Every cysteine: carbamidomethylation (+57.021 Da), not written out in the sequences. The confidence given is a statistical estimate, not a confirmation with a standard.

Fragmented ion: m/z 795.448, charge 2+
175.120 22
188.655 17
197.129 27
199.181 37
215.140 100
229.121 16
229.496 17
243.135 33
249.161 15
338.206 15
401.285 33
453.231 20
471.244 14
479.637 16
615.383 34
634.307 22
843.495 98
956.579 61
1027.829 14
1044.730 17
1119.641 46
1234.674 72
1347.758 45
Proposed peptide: EILDYIEVVDLIR
Reliability: confident
Mods: none
Bond coverage: 8 of 12
Neutral mass: 1588.881 Da
Residues the ladder does not order: E1-I2, E7-V8, V9-D10
Ion assignments:
175.120  y1
401.285  y3
615.383  y5
843.495  y7
956.579  y8
1119.641  y9
1234.674  y10
1347.758  y11
243.135  b2
471.244  b4
634.307  b5
338.206  b3-H2O
453.231  b4-H2O
215.140  a2
229.121  internal LD

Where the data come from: Experimental condition: organism: Plasmodium falciparum; strain: NF54; extract: streptavidin pull-down of biotinylated proteins; method: nanoLC-MS/MS Orbitrap Exploris 480 DDA positive mode. enzyme=trypsin. Precursor fragmentation: HCD.